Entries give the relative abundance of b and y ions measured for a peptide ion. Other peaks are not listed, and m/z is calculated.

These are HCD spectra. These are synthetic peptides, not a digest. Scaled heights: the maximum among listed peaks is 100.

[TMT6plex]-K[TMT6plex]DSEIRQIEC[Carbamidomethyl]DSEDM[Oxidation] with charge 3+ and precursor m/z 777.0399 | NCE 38
166.053 87 y1
281.080 60 y2
294.218 3 b1(2+)
351.731 64 b2(2+)
395.247 6 b3(2+)
459.768 33 b4(2+)
516.310 11 b5(2+)
587.428 9 b1
594.361 28 b6(2+)
658.390 21 b7(2+)
702.455 31 b2
714.932 9 b8(2+)
779.454 38 b9(2+)
859.469 9 b10(2+)
916.982 100 b11(2+)
918.530 16 b4
960.498 15 b12(2+)
1025.020 23 b13(2+)
1082.533 25 b14(2+)

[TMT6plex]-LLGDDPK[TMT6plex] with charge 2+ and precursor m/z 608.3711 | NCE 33
343.254 19 b1
376.276 7 y1
456.338 9 b2
473.328 100 y2
588.355 9 y3
628.387 16 b4
703.382 1 y4
743.414 63 b5
760.404 6 y5
873.488 8 y6

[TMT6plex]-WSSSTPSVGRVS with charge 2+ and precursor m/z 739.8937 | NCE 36
205.118 9 y2
416.250 64 b1
418.241 9 y4
503.282 27 b2
590.314 18 b3
637.838 100 b10(2+)
677.346 27 b4
687.372 18 b11(2+)
701.394 45 y7
778.393 82 b5
802.442 9 y8
889.474 18 y9
962.478 27 b7
976.506 18 y10
1061.547 9 b8
1063.538 55 y11

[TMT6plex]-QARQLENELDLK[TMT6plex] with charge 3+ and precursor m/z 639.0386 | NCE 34
293.187 14 b3(2+)
357.216 8 b4(2+)
358.229 9 b1
359.239 2 y4(2+)
376.276 38 y1
413.758 6 b5(2+)
429.266 5 b2
478.280 26 b6(2+)
489.360 83 y2
535.301 13 b7(2+)
585.367 3 b3
599.823 55 b8(2+)
604.387 50 y3
656.365 21 b9(2+)
713.878 100 b10(2+)
717.471 27 y4
770.420 8 b11(2+)
779.444 18 y11(2+)
846.513 6 y5
955.552 4 b6
960.556 8 y6
1089.599 3 y7
1198.638 6 b8
1426.749 3 b10

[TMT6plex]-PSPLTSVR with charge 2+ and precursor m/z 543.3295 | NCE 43
175.119 100 y1
274.187 10 y2
361.219 10 y3
414.255 50 b2
462.267 8 y4
511.308 3 b3
575.351 3 y5
624.392 30 b4
672.404 22 y6
725.440 21 b5
759.436 10 y7
812.472 22 b6

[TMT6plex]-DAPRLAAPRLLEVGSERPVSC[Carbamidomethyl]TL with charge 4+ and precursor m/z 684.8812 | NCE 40
132.102 21 y1
233.150 19 y2
335.198 28 b4(2+)
345.197 100 b1
391.740 2 b5(2+)
393.180 4 y3
393.238 14 b9(3+)
416.234 53 b2
427.258 5 b6(2+)
462.777 22 b7(2+)
468.628 2 b11(3+)
511.303 5 b8(2+)
511.642 16 b12(3+)
513.287 2 b3
544.665 6 b13(3+)
563.672 9 b14(3+)
589.354 2 b9(2+)
592.682 11 b15(3+)
635.697 14 b16(3+)
652.351 23 y18(3+)
676.333 6 y6
766.959 4 b12(2+)
798.109 19 y22(3+)
816.493 5 b13(2+)
832.435 5 y7
906.985 5 y16(2+)
942.504 4 y17(2+)
953.041 6 b16(2+)
978.023 9 y18(2+)
1034.565 6 y19(2+)
1105.531 11 y10
1204.599 9 y11
1333.642 5 y12
1446.726 2 y13

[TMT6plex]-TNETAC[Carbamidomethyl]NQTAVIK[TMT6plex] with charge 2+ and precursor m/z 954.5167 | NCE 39
331.218 22 b1
376.276 100 y1
445.261 22 b2
489.360 62 y2
574.303 46 b3
588.428 29 y3
659.465 23 y4
675.351 39 b4
746.388 30 b5
760.513 17 y5
888.572 7 y6
906.419 22 b6
1002.615 6 y7
1020.462 15 b7
1148.520 13 b8
1162.645 5 y8
1233.682 4 y9
1249.568 8 b9
1320.605 11 b10
1419.674 6 b11
1532.758 2 b12

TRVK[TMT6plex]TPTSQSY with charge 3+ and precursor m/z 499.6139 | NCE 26
182.081 37 y1
269.113 24 y2
357.745 2 b4(2+)
408.269 16 b5(2+)
507.319 27 b7(2+)
550.835 31 b8(2+)
614.864 100 b9(2+)
658.380 83 b10(2+)
682.304 5 y6
1100.662 2 b8

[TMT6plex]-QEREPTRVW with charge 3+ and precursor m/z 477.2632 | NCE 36
205.097 19 y1
304.166 5 y2
322.190 31 b3(2+)
329.687 11 y5(2+)
358.229 34 b1
386.711 24 b4(2+)
435.238 6 b5(2+)
460.267 8 y3
485.761 22 b6(2+)
487.271 40 b2
536.780 8 y8(2+)
561.314 18 y4
613.346 2 b8(2+)
658.367 100 y5
772.415 2 b4
787.410 20 y6
869.468 2 b5
970.516 2 b6

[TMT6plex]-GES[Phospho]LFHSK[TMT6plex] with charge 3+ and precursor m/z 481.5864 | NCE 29
300.687 66 y3(2+)
374.221 9 y4(2+)
376.276 29 y1
416.234 3 b2
430.763 4 y5(2+)
463.308 100 y2
490.726 5 b6(2+)
534.242 2 b7(2+)
583.233 1 b3
600.367 20 y3
696.317 2 b4
747.435 3 y4
843.385 7 b5

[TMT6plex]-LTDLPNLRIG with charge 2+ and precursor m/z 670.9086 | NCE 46
189.123 2 y2
343.254 12 b1
345.224 5 y3
444.302 6 b2
458.309 6 y4
559.329 100 b3
572.352 2 y5
576.851 1 b8(2+)
669.404 16 y6
672.413 40 b4
769.466 3 b5
782.488 56 y7
883.509 12 b6
897.515 2 y8
996.593 2 b7
998.563 4 y9